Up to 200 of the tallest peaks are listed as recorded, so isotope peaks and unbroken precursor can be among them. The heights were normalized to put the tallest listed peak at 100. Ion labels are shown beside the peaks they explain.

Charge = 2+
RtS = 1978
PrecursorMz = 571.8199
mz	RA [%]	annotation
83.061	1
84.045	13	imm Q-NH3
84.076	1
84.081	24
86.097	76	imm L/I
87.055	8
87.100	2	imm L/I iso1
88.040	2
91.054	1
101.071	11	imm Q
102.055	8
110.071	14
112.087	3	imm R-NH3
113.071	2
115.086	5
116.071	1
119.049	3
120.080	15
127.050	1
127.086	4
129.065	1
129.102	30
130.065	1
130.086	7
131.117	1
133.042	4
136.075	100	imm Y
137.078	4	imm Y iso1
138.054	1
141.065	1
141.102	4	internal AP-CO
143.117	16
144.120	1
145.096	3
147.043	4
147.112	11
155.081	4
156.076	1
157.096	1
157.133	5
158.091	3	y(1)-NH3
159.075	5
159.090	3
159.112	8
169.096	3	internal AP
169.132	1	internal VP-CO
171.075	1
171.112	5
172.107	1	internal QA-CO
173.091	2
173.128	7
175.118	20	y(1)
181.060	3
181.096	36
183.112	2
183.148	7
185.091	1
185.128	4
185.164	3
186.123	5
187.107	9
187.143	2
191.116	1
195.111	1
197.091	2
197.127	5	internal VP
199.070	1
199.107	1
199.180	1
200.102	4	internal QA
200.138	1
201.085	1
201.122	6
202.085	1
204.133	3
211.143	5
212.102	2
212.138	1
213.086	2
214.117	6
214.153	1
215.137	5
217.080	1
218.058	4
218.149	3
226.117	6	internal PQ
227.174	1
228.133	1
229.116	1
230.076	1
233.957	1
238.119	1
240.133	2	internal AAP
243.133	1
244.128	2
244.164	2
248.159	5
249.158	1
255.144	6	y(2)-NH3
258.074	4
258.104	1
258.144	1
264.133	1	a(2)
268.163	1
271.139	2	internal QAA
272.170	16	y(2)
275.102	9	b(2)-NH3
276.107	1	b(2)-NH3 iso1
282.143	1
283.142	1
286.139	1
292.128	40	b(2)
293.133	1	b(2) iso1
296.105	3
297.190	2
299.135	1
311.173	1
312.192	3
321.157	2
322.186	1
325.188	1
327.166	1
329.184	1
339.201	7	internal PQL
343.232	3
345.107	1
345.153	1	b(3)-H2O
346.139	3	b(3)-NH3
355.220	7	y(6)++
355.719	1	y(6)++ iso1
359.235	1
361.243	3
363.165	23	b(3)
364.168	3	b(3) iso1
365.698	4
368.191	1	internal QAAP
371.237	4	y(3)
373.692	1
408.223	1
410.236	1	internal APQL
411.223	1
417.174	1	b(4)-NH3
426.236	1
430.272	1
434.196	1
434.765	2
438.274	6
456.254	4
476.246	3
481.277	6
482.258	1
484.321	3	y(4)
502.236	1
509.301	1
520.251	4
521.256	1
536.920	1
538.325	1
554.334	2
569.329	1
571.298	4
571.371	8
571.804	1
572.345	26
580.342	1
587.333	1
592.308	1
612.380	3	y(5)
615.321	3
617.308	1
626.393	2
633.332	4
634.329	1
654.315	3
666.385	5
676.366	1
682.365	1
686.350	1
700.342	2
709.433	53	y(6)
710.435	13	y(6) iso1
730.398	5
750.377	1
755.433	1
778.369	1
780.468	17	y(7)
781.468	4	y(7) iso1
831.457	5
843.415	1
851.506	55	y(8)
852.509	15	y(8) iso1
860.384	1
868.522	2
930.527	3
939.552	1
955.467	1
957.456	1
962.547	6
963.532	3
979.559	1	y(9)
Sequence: YQAAPQLVPR [secure]
Modified residues: none
Molecular formula: C52H83N15O14
Calculated monoisotopic mass: 1141.6244 Da
Precursor error: +0.7 ppm
Bonds covered: 9 of 9
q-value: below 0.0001
Order not shown by the fragments: none

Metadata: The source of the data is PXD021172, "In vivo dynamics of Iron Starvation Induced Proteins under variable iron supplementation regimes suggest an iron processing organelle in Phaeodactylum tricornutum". Sample: Phaeodactylum tricornutum. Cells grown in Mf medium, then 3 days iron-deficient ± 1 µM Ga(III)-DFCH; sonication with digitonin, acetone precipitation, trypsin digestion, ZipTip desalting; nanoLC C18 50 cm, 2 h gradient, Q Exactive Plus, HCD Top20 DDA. The protein sample was treated with trypsin for digestion. Spectra were acquired on Q Exactive Plus.